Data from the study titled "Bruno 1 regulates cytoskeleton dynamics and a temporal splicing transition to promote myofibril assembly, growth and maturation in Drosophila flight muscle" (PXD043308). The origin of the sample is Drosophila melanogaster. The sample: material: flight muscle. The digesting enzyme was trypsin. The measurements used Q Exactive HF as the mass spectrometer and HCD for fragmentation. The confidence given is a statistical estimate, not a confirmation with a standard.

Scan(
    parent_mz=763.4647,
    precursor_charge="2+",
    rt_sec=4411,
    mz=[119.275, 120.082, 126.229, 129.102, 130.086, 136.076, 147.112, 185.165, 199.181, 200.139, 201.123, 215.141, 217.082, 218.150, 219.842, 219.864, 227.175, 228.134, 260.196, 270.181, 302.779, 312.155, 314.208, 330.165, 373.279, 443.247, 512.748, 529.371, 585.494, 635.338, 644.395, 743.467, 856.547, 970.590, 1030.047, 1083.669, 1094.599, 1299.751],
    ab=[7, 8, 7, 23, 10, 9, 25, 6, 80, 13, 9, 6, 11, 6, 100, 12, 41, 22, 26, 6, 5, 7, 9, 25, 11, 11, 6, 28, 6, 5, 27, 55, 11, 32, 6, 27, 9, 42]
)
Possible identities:
#1 LLSELNIVDGVILK (0.99)
Mods: none
Elemental formula: C70H124N16O21
Calculated mass: 1524.9127 Da
Share of listed intensity explained: 74%
Backbone bonds with an ion: 11 of 13
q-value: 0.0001
Source protein: SUMO-activating enzyme subunit (Uba2, Q7KJV6)
Neutral mass: 1524.915 Da
Order not shown by the fragments: G10-V11
What each peak is: [(129.10, "y1-H2O"), (130.09, "y1-NH3"), (147.11, "y1"), (199.18, "a2"), (200.14, "int(LN-CO)"), (201.12, "int(LS)"), (217.08, "int(SE)"), (227.18, "b2"), (228.13, "int(LN)"), (260.20, "y2"), (270.18, "int(GVI)"), (312.16, "int(LSE-H2O)"), (314.21, "b3"), (330.17, "int(LSE)"), (373.28, "y3"), (443.25, "b4"), (529.37, "y5"), (644.40, "y6"), (743.47, "y7"), (856.55, "y8"), (970.59, "y9"), (1083.67, "y10"), (1299.75, "y12")]